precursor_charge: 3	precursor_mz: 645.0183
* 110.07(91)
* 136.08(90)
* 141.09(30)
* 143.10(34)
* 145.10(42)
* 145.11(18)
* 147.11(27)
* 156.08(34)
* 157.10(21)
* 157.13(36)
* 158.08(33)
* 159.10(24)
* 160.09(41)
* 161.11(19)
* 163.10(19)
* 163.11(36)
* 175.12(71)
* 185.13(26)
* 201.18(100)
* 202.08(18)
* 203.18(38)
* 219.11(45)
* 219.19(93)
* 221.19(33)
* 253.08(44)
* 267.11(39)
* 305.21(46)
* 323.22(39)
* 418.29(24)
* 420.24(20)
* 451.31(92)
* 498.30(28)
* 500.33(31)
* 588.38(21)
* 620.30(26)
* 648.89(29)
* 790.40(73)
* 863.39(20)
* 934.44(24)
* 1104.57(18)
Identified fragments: 451.31 [y1] | 588.38 [y2] | 648.89 [y5^2] | 267.11 [a2] | 110.07 [imm. H] | 136.08 [imm. Y]
Peptide call: YMDNIFK[iTRAQ8plex]EHK[iTRAQ8plex]
Confidence in the match: tentative

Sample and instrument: Sampled organism(s): Penaeus vannamei. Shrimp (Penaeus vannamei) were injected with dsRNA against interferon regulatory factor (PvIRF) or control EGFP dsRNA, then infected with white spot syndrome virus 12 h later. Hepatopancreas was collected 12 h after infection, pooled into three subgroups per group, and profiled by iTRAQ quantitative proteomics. Recorded for this sample: material: hepatopancreas; treatment: white spot syndrome virus infection; time: 12 h post infection. Proteins were cut into peptides with trypsin. Spectrometer: Q Exactive HF.